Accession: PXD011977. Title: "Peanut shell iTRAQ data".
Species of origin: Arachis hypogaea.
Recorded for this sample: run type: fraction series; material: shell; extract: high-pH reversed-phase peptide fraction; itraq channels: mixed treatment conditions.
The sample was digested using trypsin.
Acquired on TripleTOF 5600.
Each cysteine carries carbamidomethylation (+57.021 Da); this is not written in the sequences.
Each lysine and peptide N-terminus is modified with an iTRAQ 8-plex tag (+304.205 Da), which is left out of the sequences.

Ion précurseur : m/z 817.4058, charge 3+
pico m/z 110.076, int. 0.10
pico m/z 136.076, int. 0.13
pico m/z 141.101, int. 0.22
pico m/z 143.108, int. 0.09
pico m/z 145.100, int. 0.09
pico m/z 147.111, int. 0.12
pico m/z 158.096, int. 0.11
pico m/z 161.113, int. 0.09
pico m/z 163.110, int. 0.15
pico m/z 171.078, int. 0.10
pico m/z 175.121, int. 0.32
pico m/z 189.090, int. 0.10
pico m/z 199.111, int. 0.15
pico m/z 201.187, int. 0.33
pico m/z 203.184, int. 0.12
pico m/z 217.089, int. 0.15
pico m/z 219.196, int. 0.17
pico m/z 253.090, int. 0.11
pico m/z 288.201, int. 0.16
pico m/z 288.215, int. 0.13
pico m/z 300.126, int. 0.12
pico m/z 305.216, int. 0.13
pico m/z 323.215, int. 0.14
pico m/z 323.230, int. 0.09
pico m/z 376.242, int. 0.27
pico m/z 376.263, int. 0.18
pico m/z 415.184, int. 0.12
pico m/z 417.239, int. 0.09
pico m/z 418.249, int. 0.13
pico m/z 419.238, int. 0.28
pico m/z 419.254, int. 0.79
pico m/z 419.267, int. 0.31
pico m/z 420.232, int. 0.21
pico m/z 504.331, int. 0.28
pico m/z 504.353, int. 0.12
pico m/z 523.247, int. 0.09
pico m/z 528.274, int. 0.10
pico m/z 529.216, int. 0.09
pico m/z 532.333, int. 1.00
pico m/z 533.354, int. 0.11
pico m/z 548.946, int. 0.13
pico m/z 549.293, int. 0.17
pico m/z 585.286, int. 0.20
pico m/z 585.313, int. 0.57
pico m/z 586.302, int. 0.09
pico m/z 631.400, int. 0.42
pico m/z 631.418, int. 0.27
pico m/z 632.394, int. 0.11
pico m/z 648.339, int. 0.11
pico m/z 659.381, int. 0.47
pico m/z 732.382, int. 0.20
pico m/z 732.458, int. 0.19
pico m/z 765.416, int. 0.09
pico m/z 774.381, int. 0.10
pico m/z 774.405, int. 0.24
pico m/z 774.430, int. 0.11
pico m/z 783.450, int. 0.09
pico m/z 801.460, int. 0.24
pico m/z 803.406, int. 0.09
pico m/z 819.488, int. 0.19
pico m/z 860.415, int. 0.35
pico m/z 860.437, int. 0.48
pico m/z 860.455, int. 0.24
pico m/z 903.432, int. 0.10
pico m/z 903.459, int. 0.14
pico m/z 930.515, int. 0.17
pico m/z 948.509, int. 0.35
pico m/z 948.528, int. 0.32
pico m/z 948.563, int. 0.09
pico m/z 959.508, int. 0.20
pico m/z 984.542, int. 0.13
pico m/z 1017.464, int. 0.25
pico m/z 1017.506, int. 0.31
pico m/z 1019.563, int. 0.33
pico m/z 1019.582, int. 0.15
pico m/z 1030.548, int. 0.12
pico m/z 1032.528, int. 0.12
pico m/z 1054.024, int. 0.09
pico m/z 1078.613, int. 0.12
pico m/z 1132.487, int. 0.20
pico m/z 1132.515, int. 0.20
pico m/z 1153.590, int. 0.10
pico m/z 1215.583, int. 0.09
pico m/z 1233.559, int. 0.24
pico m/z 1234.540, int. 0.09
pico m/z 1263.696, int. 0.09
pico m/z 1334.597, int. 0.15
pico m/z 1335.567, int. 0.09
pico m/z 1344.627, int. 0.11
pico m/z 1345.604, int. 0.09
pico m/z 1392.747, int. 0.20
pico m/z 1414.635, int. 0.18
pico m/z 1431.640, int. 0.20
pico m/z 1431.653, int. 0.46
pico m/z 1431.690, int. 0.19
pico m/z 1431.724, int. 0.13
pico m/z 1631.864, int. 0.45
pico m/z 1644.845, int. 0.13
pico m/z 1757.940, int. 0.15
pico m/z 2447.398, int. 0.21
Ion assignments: y1+ at 175.121 | y2+ at 288.201 | int PTTD at 415.184 | y3+ at 417.239 | b1+ at 419.254 | a2+ at 504.353 | y4-H2O+ at 528.274 | b2+ at 532.333 | b3+ at 631.400 | y5+ at 659.381 | b4+ at 732.458 | y6+ at 774.405 | b5+ at 819.488 | y7+ at 903.432 | b6-H2O+ at 930.515 | b6+ at 948.528 | b7+ at 1019.563 | y9+ at 1132.515 | y10+ at 1233.559 | y11+ at 1334.597 | y12-NH3+ at 1414.635 | y12+ at 1431.653
Sequence: NIVTSEAPTTDNEDLEELR
Posterior probability: 99%
Intensity explained: 33%; Cleavages seen: 16 of 18; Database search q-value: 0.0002; Protein match: Ubiquitin-like modifier-activating enzyme 5 (Ahy_B09g094609, A0A444XBY6); Location: 400-418